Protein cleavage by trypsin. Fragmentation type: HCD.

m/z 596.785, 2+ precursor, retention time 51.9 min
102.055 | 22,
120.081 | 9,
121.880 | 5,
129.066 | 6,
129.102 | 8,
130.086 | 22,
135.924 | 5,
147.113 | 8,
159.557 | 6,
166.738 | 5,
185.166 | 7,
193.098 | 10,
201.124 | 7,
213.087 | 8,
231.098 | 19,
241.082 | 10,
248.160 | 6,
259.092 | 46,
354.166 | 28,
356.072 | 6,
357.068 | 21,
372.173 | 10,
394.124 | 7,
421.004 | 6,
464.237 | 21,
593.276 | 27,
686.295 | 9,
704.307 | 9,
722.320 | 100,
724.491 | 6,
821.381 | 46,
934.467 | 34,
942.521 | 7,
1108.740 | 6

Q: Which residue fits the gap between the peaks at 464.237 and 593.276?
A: The two peaks differ by 129.039; this matches glutamate (E), residue mass 129.043.

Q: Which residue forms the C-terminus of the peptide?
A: Lysine (K)

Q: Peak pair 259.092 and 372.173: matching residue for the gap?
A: For a gap of 113.081, the match is leucine or isoleucine (L/I), with residue mass 113.084.

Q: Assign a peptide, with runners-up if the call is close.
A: EELVEESQ[+0.9840]TK [0.99]

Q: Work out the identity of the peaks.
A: y6 at 722.320 | y7 at 821.381 | b2 at 259.092 | y8 at 934.467 | b3-H2O at 354.166 | y5 at 593.276 | a1 at 102.055 | y1-NH3 at 130.086 | y4 at 464.237 | a2 at 231.098 | b3 at 372.173 | b2-H2O at 241.082 | y6-H2O at 704.307 | y1-H2O at 129.102 | y1 at 147.113 | y2 at 248.160